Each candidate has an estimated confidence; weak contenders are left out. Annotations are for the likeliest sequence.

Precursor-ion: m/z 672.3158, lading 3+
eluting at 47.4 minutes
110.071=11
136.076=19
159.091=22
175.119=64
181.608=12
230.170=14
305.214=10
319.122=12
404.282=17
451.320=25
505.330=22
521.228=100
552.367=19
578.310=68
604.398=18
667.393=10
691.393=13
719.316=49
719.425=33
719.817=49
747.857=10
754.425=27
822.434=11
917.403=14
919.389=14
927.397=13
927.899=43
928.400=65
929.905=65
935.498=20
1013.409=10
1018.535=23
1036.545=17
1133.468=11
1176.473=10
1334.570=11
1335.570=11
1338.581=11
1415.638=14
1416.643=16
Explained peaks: 136.076 is imm. Y | 159.091 is imm. W | 175.119 is y1 | 305.214 is whole tag | 521.228 is y3 | 578.310 is b3 | 691.393 is b4 | 719.316 is y11++ | 719.817 is y11++ iso1 | 822.434 is b5 | 1013.409 is y8-NH3 | 1176.473 is y9-NH3
Call: [+304.2071]-GTDIMYTGTLDC[+57.0215]WR with a sodium ion in place of a proton (+21.982 Da); the site is not settled 40%
Observed mass: 2013.926 Da

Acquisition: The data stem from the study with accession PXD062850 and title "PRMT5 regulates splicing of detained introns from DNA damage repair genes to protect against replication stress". Source species: Homo sapiens. Experimental condition: material: Merkel cell carcinoma cells. Digest: trypsin. How were the spectra acquired? On Orbitrap Eclipse, using HCD.